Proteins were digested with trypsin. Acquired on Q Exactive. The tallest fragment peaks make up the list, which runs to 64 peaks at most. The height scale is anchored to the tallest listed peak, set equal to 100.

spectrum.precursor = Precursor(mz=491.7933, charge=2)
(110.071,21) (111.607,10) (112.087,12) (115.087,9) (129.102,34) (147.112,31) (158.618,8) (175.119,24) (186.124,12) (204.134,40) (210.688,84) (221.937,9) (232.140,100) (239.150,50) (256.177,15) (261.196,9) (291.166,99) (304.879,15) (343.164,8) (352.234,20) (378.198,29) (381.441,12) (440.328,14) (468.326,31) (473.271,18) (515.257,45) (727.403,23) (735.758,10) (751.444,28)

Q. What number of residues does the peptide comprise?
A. It contains 9 residues.

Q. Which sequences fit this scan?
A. VRLVPGEGR
Certainty: firm

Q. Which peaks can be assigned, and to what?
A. 175.119 -> y1, 232.140 -> y2, 515.257 -> y5, 727.403 -> y7, 256.177 -> b2, 468.326 -> b4, 751.444 -> b7, 239.150 -> b2-NH3, 352.234 -> b3-NH3, 112.087 -> immonium R-NH3